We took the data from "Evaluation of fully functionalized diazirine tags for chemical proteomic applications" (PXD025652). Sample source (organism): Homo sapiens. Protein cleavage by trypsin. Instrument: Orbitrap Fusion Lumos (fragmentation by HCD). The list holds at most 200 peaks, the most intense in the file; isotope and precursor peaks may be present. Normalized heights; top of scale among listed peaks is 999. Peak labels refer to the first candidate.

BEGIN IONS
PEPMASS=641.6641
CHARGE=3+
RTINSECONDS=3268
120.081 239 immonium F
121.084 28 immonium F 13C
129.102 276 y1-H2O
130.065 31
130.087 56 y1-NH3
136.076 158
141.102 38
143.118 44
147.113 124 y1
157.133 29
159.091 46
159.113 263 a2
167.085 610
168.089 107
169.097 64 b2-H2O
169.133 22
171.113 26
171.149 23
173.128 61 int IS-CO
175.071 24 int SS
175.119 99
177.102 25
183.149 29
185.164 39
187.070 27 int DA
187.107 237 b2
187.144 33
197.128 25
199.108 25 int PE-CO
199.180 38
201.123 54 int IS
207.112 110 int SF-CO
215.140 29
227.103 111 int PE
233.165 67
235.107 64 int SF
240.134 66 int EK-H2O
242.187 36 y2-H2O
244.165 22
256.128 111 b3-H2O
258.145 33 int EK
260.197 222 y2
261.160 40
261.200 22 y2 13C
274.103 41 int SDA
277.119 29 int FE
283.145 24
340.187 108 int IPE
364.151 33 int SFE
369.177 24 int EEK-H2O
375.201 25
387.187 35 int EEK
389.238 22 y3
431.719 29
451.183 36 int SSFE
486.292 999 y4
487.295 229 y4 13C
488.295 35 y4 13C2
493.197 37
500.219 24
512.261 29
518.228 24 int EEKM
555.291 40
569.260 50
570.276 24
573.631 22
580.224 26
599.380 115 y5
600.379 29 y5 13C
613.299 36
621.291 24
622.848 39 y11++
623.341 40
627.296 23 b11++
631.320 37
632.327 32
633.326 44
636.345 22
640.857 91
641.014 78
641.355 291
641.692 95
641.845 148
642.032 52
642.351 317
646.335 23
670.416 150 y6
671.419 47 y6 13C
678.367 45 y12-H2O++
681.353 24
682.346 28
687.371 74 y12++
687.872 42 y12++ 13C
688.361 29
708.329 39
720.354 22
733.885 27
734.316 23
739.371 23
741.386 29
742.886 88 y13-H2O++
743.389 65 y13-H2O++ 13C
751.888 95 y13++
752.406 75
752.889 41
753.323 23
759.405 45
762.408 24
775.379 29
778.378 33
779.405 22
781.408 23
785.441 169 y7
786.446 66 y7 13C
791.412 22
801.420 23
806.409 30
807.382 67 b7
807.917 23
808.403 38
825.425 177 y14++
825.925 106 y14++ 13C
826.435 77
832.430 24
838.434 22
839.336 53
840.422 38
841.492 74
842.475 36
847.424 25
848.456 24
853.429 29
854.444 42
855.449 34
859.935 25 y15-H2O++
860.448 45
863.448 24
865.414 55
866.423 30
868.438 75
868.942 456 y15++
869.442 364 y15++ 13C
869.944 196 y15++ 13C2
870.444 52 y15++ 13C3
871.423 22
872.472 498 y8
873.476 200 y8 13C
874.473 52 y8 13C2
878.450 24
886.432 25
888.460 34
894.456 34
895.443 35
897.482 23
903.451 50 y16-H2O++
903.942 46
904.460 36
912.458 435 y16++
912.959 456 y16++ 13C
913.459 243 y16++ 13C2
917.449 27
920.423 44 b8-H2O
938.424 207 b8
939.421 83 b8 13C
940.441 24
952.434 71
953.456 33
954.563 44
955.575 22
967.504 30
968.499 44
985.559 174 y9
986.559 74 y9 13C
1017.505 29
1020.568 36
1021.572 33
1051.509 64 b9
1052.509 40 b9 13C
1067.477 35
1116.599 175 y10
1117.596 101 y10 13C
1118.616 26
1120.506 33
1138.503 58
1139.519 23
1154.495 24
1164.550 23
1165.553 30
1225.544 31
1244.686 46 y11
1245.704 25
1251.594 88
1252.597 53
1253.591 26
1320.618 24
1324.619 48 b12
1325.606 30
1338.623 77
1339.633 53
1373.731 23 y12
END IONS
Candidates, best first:
1. VSSFEEKMISDAIPELK: 0.99
Mass error: -0.1 ppm | Intensity explained: 61% | Backbone bonds with an ion: 16 of 16 | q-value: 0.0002 | Protein: Malate dehydrogenase, mitochondrial (MDH2, P40926) | Species: Homo sapiens | Order taken from the database: none